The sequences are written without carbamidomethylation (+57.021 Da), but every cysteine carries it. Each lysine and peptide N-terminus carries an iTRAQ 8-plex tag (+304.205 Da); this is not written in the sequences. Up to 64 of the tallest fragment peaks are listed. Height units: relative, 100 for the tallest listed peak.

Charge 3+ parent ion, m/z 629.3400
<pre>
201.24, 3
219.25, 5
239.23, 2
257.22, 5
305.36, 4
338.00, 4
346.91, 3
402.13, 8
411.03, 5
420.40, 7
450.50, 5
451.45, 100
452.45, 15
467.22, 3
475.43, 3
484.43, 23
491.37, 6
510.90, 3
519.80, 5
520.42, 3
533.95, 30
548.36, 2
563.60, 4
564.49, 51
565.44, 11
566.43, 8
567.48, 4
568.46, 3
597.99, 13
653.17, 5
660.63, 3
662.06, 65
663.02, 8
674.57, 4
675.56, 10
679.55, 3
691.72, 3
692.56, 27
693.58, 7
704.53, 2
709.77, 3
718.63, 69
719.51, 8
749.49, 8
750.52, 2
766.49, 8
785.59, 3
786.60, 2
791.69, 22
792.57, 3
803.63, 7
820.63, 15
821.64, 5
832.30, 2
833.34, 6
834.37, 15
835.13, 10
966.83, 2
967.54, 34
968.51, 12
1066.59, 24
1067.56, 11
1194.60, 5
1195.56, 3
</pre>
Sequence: DAEEW[+31.9898]VQQLK (good)
Chemical formula: C69[13C]14H132N20[15N]2O27
Monoisotopic mass: 1885.0043 Da
Precursor mass error: -3.2 ppm
Matched intensity: 75%
Bonds covered: 8 of 9
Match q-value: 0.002
Residues the ladder does not order: none
Annotated peaks: 451.45 [y1 +K] | 564.49 [y2 +L] | 692.56 [y3 +Q] | 346.91 [y3++] | 820.63 [y4 +Q] | 420.40 [b1 +D] | 491.37 [b2 +A] | 749.49 [b4 +EE] | 967.54 [b5 +W[+31.9898]] | 484.43 [b5++] | 1066.59 [b6 +V] | 533.95 [b6++] | 1194.60 [b7 +Q] | 597.99 [b7++] | 662.06 [b8++ +Q] | 718.63 [b9++ +L] | 674.57 [y3-H2O] | 675.56 [y3-NH3] | 803.63 [y4-NH3] | 452.45 [y1 iso1] | 565.44 [y2 iso1] | 693.58 [y3 iso1] | 750.52 [b4 iso1] | 821.64 [y4 iso1] | 968.51 [b5 iso1] | 1067.56 [b6 iso1] | 1195.56 [b7 iso1]

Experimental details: Source species: Rattus rattus. Sample conditions: material: INS-1E insulinoma cells; strain: INS-1E. Proteins were digested with trypsin. These are CID spectra acquired on LTQ Orbitrap Velos. Fragment m/z values are accurate only to about 0.5.